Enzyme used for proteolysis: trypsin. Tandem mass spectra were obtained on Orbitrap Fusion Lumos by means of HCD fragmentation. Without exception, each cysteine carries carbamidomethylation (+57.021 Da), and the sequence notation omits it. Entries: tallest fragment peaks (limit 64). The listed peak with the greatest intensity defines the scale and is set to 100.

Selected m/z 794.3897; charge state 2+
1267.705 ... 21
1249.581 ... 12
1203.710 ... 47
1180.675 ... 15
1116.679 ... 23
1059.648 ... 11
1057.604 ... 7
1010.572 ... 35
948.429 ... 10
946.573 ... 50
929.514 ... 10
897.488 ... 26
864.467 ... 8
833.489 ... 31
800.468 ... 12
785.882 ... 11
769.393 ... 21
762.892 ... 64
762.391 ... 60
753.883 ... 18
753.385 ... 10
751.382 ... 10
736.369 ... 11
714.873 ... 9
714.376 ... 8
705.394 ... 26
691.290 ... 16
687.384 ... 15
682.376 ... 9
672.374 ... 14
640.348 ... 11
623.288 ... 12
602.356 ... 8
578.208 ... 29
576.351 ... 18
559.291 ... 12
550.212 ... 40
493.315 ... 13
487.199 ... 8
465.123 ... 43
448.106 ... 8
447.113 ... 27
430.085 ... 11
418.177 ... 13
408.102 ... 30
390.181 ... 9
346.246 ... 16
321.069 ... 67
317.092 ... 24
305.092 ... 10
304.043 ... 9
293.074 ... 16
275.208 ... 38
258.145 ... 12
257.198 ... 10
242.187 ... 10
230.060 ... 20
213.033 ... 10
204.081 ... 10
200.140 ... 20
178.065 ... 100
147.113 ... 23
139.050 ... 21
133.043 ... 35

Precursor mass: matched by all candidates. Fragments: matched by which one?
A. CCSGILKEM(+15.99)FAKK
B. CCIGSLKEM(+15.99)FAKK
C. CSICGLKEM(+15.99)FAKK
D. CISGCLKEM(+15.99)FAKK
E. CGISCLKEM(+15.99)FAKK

A (CCSGILKEM(+15.99)FAKK).

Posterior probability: 0.99
Fragment matches:
133.043 a(1)
147.113 y(1)
257.198 y(2)-H2O
258.145 int SGI
275.208 y(2)
293.074 a(2)
305.092 int CSG
321.069 b(2)
346.246 y(3)
408.102 b(3)
418.177 int CSGI
447.113 b(4)-H2O
465.123 b(4)
493.315 y(4)
550.212 a(5)
576.351 y(5)-CH4SO
578.208 b(5)
640.348 y(5)
682.376 y(12)-CH4SO++
691.290 b(6)
705.394 y(6)-CH4SO
714.376 y(12)++
714.873 y(12)++ iso1
751.382 y(6)-H2O
762.391 prec-CH4SO++
762.892 prec-CH4SO++ iso1
769.393 y(6)
785.882 prec-NH3++
833.489 y(7)-CH4SO
897.488 y(7)
946.573 y(8)-CH4SO
948.429 b(8)
1010.572 y(8)
1116.679 y(10)-CH4SO
1180.675 y(10)
1203.710 y(11)-CH4SO
1249.581 b(11)-CH4SO
1267.705 y(11)